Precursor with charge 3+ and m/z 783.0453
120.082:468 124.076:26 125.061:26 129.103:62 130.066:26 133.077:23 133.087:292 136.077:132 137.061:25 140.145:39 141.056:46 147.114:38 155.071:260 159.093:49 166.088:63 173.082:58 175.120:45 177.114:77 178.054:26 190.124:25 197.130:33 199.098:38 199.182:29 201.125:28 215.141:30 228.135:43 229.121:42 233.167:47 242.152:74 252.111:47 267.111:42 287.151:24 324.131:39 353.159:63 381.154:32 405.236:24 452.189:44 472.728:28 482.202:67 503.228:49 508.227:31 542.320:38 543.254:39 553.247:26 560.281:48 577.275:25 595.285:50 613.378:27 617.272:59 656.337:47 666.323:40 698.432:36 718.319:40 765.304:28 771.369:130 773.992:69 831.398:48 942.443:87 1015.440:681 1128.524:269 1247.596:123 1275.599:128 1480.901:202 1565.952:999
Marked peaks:
  166.088 y1 +F
  503.228 y4 +HEA
  617.272 y6 +GG
  718.319 y7 +T
  831.398 y8 +L
  543.254 b5
  656.337 b6 +L
  771.369 b7 +D
  1015.440 b9 +ED
  508.227 b9^2
  1128.524 b10 +L
  1275.599 b11 +F
  942.443 y9-17
  199.098 b4-17^2
  1247.596 a11
  252.111 int GGH
  324.131 int GHE
  353.159 int TGGH
  381.154 int GGHE
  120.082 immonium F
First choice: ARGEELDEDLFLQLTGGHEAF
How sure: very high, 99%
Other contenders: -
Mods: none
Chemical formula: C103H155N27O36
Theoretical neutral mass: 2346.1128 Da
Error: +0.5 ppm
Backbone bonds with an ion: 11 of 20
Protein: Fermitin family homolog 3 (FERMT3, Q86UX7)
Organism: Homo sapiens
Order not shown by the fragments: A1-E5, E8-D9, L12-Q13, H18-A20

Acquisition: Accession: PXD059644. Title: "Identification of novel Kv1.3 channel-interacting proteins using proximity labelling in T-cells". Sampled organism(s): Homo sapiens. Experimental condition: strain: Jurkat clone E6-1; material: cells; medium: RPMI-1640 with 10% FBS. Digest: trypsin. MS/MS acquired on Q Exactive. Fragments with a clear isotope pattern were recalculated as singly charged ions.